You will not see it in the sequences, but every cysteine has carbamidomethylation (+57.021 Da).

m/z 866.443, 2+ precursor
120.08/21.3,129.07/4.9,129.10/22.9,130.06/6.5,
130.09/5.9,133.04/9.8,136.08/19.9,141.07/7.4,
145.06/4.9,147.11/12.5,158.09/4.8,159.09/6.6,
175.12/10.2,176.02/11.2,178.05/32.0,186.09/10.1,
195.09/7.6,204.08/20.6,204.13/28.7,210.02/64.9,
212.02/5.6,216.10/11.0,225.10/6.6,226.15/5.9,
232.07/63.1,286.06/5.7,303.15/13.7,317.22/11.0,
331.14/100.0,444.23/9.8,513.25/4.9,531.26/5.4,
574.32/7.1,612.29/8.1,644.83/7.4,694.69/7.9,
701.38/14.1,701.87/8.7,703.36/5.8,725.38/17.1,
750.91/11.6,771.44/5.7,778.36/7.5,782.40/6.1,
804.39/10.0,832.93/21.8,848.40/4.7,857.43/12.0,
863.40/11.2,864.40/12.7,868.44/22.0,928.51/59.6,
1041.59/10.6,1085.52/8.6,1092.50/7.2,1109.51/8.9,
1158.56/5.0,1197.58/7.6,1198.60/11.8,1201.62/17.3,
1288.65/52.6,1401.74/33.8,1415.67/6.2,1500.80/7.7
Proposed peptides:
  CAVLSCLPKEEQIGK, 99%
PTMs: only the fixed ones | Formula: C73H126N20O24S2 | Monoisotopic mass: 1730.8695 Da | Matched intensity: 59% | Backbone bonds with an ion: 11 of 14 | Protein: Beta-defensin 103 (DEFB103A, P81534) | Measured neutral mass: 1730.871 Da
Ions assigned: y1 (147.11), y2 (204.13), y3 (317.22), y5 (574.32), y6 (703.36), y8 (928.51), y9 (1041.59), y10 (1201.62), y11 (1288.65), y11(2+) (644.83), y12 (1401.74), y12(2+) (701.38), y13 (1500.80), y13(2+) (750.91), b2 (232.07), b3 (331.14), b4 (444.23), b5 (531.26), b10 (1158.56), b12 (1415.67), y1-H2O (129.10), y1-NH3 (130.09), b5-H2O (513.25), a1 (133.04), a2 (204.08), a3 (303.15), precursor-H2O(2+) (857.43), PK internal (226.15), PKEEQ internal (612.29), PKEEQI internal (725.38)

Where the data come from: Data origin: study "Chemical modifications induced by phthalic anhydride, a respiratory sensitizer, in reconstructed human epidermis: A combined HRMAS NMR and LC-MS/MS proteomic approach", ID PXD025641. The sample is from Homo sapiens. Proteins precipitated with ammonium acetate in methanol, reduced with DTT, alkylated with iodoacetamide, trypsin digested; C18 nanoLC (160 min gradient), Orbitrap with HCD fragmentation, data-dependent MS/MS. Recorded for this sample: material: reconstructed human epidermis. enzyme=trypsin. Acquired on Q Exactive HF.